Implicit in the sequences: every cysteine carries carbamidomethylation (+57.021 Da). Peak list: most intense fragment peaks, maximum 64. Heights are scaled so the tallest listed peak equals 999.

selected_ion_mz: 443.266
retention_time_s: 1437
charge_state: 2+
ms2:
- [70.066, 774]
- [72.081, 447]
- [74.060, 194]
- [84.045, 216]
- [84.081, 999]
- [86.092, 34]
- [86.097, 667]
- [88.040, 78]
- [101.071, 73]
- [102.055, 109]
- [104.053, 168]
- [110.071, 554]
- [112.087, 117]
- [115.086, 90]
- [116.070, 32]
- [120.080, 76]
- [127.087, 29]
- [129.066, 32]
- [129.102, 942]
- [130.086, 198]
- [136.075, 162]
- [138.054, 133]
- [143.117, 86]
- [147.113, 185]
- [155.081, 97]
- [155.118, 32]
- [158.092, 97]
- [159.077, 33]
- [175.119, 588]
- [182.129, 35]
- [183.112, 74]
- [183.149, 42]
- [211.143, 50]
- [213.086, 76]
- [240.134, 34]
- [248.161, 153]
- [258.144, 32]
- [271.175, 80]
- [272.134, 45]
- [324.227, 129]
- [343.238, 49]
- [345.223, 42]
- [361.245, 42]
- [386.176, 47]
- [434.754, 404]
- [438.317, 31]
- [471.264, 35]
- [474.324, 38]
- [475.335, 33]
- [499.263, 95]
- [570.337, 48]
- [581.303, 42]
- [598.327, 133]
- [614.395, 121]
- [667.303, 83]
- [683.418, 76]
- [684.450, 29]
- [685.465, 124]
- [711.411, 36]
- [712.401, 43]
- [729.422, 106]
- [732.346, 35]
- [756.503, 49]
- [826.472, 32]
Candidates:
1. RDNIVLR (prob. 0.99)
Calculated monoisotopic mass: 884.5192 Da; Share of listed intensity explained: 34%; Backbone bonds with an ion: 6 of 6; Protein's organism: Mytilus edulis; Neutral mass: 884.517 Da
Peaks accounted for: 86.097: L/I immonium | 175.119: y1 | 72.081: V immonium | 434.754: precursor-NH3++ | 598.327: b5 | 614.395: y5 | 112.087: R-NH3 immonium | 729.422: y6 | 158.092: y1-NH3 | 499.263: b4 | 271.175: y2-NH3 | 88.040: D immonium | 683.418: a6 | 570.337: a5 | 386.176: b3 | 272.134: b2 | 712.401: y6-NH3 | 581.303: b5-NH3 | 711.411: b6 | 471.264: a4

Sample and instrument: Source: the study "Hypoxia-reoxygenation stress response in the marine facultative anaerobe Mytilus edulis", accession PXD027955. Sample organism: Mytilus edulis. Conditions of this sample: material: digestive gland mitochondria; extract: phosphoprotein enrichment; treatment: normoxic control. Digested with trypsin. Spectra from Q Exactive.